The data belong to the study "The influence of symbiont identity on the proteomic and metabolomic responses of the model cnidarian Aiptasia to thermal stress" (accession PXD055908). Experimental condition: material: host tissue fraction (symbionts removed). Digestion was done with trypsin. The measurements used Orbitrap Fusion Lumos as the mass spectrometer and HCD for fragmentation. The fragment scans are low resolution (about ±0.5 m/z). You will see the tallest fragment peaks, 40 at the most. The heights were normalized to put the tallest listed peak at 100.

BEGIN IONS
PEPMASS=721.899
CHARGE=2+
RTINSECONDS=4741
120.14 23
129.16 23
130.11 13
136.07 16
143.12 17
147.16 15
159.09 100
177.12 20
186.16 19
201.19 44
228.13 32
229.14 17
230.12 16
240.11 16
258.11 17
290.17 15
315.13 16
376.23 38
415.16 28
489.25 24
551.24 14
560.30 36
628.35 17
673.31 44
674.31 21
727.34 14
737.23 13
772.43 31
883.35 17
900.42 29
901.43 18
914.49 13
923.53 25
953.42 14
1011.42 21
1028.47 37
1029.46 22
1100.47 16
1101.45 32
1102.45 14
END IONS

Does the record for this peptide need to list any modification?
Yes. Modification(s): carbamidomethylation on E3.

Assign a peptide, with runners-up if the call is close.
DLE(+57.02)QQVLALTQK
Confidence in the match: very likely
Could also be: none

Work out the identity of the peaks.
y1 = 147.16 | a2 = 201.19 | y2-NH3 = 258.11 | y3 = 376.23 | b3 = 415.16 | y4 = 489.25 | y5 = 560.30 | y6 = 673.31 | y6 isotope = 674.31 | y7 = 772.43 | b7 = 883.35 | y8 = 900.42 | y8 isotope = 901.43 | y9 = 1028.47 | y9 isotope = 1029.46

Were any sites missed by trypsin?
Count: 0.

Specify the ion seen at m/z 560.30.
The peak at m/z 560.30 is assigned to y5, which represents the last 5 residues (ALTQK), charge 1+.

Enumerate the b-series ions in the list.
b3 and b7.

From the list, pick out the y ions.
y1, y3, y4, y5, y6, y7, y8 and y9.